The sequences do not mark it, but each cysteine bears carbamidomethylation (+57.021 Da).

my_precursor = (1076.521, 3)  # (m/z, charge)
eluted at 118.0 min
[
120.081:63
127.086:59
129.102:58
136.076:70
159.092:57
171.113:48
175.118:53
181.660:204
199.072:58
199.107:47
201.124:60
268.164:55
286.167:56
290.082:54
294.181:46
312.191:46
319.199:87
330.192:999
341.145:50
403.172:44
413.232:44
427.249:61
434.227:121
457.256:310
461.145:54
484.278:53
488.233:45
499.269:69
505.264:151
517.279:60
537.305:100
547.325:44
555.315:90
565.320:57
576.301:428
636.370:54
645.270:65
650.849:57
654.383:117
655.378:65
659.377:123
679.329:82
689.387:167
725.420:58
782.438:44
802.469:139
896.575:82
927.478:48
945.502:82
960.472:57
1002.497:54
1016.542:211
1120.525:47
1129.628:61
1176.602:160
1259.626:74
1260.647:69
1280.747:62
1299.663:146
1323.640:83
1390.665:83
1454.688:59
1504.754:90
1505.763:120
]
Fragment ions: y1-18 at 129.102, imm(Y) at 136.076, a2 at 171.113, b2 at 199.107, y2-17 at 201.124, int CE at 290.082, int PTI-18 at 294.181, int PTI at 312.191, y3 at 319.199, y4 at 434.227, b5 at 484.278, y5-17 at 488.233, y5 at 505.264, b6-18 at 537.305, b6 at 555.315, y6 at 576.301, b7-18 at 636.370, b7 at 654.383, y7 at 689.387, b8 at 725.420, b9 at 782.438, y8 at 802.469, b10 at 945.502, b11 at 1016.542, b12 at 1129.628, y11 at 1176.602, y12-64 at 1259.626, y12 at 1323.640, y13-64 at 1390.665, y13 at 1454.688
Proposed sequence: TPTIAAVAGYALGGGCELAMM[Oxidation]CDVLIAADTAK
ID confidence: very likely
Next best: TPTIAAVAGYALGGGCELAM[Oxidation]MCDVLIAADTAK [long shot]
Elemental formula: C137H227N35O46S4
Theoretical neutral mass: 3226.5382 Da
Intensity explained: 45%
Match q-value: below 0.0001
Protein's organism: Mycobacterium tuberculosis
Order not shown by the fragments: T1-P2, T3-A5, G13-A19, C22-V24, T30-K32

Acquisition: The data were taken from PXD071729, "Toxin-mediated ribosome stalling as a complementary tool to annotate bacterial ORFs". Sample: Mycobacterium tuberculosis H37Rv. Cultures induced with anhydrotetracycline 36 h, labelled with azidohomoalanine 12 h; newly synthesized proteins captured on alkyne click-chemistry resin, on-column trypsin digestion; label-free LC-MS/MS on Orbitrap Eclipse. The digestion used trypsin. Analysis was carried out on Orbitrap Eclipse.